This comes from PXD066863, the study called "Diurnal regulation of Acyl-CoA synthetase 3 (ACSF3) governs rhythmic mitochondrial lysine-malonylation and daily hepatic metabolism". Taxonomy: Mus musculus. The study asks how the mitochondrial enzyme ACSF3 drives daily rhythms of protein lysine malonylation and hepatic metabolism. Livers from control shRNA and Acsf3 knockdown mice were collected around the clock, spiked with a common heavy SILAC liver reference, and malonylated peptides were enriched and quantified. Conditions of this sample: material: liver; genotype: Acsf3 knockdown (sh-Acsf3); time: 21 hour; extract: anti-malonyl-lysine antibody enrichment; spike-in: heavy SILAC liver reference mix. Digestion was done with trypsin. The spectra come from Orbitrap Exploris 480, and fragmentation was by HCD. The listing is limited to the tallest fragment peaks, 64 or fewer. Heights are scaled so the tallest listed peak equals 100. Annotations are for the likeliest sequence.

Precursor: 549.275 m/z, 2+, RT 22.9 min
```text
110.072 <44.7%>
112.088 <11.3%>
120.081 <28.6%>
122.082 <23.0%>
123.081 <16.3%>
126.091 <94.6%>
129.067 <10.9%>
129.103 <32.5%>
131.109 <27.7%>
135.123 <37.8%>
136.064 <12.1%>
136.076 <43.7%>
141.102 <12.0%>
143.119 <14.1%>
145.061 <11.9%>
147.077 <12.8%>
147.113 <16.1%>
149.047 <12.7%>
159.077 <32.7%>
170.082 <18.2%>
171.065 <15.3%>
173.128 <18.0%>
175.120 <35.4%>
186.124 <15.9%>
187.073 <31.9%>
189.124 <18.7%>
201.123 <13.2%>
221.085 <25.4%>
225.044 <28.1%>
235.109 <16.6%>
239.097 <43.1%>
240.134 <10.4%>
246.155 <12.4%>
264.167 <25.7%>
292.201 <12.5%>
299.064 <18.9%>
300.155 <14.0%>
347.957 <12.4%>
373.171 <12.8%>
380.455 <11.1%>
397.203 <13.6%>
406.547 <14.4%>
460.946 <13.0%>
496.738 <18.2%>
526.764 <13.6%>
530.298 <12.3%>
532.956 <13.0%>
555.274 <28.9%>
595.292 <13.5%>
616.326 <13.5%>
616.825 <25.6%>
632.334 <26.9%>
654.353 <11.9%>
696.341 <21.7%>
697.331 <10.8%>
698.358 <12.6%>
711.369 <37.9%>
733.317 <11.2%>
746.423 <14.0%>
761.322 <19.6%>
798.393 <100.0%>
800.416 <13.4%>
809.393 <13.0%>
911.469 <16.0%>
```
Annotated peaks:
397.203 → y3 +DEK[Label:13C(6)]
555.274 → y5 +GT
711.369 → y7 +GV
798.393 → y8 +S
911.469 → y9 +I
187.073 → b2 +DA
300.155 → b3 +I
135.123 → y1-H2O
264.167 → y2-H2O
159.077 → a2
373.171 → int. VGTD
Plausible peptides:
1) DAISGVGTDEK[Label:13C(6)]	0.99
Modifications: a heavy SILAC label on K11; Elemental formula: C38[13C]6H74N12O20; Monoisotopic mass: 1096.5344 Da; Explained intensity: 25%; Cleavages seen: 5 of 10; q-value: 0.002